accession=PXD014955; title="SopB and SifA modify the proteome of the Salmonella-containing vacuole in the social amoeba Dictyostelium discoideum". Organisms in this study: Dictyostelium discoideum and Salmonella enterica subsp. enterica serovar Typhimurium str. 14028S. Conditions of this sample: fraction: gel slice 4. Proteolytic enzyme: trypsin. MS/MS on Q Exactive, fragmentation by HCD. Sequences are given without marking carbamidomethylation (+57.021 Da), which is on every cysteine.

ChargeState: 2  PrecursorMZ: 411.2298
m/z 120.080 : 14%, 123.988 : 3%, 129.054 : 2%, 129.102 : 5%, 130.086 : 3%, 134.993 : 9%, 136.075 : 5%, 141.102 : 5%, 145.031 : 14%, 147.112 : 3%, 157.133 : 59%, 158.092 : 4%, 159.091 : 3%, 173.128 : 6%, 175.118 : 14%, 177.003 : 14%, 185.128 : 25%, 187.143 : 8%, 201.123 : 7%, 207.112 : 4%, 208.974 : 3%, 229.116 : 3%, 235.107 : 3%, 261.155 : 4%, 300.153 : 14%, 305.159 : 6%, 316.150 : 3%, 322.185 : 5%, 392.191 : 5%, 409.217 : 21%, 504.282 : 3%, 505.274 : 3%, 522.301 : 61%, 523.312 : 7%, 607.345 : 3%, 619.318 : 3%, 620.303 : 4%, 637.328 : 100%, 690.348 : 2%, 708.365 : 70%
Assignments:
637.328 y5
708.365 y6
522.301 y4
157.133 a2
185.128 b2
409.217 y3
120.080 F immonium
300.153 b3
175.118 y1
201.123 int. LS
305.159 y2-NH3
173.128 int. LS-CO
392.191 y3-NH3
322.185 y2
158.092 y1-NH3
620.303 y5-NH3
207.112 int. SF-CO
235.107 int. SF
619.318 y5-H2O
229.116 int. DL
316.150 int. DLS
505.274 y4-NH3
690.348 y6-H2O
Candidates:
* LADLSFR (prob. 99%)
Modifications: none | Chemical formula: C37H60N10O11 | Theoretical neutral mass: 820.4443 Da | Precursor error: +0.9 ppm | Share of listed intensity explained: 82% | Backbone bonds with an ion: 6 of 6 | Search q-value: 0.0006